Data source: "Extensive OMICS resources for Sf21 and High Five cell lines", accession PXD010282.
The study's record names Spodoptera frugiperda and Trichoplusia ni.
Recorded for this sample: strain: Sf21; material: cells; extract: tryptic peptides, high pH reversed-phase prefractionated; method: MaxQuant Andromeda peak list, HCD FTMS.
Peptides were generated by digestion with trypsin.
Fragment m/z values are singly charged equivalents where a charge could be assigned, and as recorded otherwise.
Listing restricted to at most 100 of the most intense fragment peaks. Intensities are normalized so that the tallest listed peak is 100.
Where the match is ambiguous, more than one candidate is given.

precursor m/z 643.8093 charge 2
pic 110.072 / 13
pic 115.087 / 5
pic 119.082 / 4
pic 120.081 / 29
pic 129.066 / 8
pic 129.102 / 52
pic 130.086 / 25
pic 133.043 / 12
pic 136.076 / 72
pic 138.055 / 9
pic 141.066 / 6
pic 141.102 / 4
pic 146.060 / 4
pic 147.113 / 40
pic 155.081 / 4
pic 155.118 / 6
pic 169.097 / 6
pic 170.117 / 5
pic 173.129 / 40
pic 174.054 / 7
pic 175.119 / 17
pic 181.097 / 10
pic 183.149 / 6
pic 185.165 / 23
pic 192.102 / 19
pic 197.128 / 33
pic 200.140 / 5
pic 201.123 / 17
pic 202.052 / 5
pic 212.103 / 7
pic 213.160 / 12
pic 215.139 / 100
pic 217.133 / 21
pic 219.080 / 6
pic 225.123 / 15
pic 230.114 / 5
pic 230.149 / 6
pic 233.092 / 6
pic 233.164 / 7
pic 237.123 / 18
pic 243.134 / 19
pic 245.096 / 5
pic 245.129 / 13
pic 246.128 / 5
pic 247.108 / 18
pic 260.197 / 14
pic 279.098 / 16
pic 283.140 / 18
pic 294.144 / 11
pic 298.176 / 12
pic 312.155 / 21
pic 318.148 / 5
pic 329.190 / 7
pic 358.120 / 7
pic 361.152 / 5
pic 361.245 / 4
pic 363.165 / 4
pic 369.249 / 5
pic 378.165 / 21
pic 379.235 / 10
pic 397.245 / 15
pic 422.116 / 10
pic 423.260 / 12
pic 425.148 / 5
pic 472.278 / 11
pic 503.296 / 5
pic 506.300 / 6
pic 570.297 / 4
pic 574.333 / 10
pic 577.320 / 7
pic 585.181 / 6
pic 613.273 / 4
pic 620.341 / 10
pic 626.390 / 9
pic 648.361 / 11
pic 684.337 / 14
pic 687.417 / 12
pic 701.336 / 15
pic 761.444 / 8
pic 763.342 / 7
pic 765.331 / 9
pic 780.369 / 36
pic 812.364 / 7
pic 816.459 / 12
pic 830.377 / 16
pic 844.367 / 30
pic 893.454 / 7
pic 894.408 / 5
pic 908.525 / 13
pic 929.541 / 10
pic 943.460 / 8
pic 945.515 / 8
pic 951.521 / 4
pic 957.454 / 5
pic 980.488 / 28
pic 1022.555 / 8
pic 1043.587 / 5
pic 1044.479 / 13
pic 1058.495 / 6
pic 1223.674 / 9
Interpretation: ELSLC(cam)NM(ox)YLK - secure
Molecular formula: C55H91N13O18S2; Theoretical neutral mass: 1285.6046 Da; Neutral mass: 1285.604 Da; Stretches of unproven order: E1-L2
Fragment assignments: 147.113 = y1; 260.197 = y2; 423.260 = y3; 570.297 = y4; 684.337 = y5; 844.367 = y6; 957.454 = y7; 1044.479 = y8; 243.134 = b2; 129.102 = y1-H2O; 130.086 = y1-NH3; 506.300 = y4-CH4SO; 620.341 = y5-CH4SO; 780.369 = y6-CH4SO; 893.454 = y7-CH4SO; 980.488 = y8-CH4SO; 225.123 = b2-H2O; 312.155 = b3-H2O; 215.139 = a2; 361.152 = internal-SLC(cam); 422.116 = internal-C(cam)NM(ox); 425.148 = internal-NM(ox)Y; 585.181 = internal-C(cam)NM(ox)Y; 133.043 = imm C(cam); 136.076 = imm Y